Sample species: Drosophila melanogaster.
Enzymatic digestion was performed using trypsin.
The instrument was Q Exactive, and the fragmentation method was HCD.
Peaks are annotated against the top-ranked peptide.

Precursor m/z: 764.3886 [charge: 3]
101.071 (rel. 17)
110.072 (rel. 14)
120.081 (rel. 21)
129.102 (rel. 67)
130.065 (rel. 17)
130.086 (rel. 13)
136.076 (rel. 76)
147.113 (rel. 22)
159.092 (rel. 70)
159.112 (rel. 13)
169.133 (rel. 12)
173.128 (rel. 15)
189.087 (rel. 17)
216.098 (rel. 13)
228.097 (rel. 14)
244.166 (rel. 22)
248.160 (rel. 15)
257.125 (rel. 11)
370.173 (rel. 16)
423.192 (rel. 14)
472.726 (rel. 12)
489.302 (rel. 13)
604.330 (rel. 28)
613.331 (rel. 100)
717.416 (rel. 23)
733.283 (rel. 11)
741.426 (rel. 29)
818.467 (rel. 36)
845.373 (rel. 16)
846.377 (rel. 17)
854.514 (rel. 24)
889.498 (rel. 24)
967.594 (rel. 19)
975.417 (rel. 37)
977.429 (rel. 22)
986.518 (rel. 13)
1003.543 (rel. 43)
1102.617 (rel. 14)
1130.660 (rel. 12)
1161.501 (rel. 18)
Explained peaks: 147.113 (y1), 248.160 (y2), 489.302 (y4), 604.330 (y5), 717.416 (y6), 818.467 (y7), 889.498 (y8), 1003.543 (y9), 1102.617 (y10), 189.087 (b2), 845.373 (b8), 129.102 (y1-H2O), 130.086 (y1-NH3), 986.518 (y9-NH3), 101.071 (Q immonium), 846.377 (b8 iso1)
Leading candidate: STSQQQQGVSSAVNATIDQLTK
Estimated confidence: confident
Calculated monoisotopic mass: 2290.1401 Da | Precursor error: +1.7 ppm | Share of listed intensity explained: 38% | Bond coverage: 11 of 21 | Protein: Protein lingerer (lig, Q86S05) | Species: Drosophila melanogaster | Neutral mass: 2290.144 Da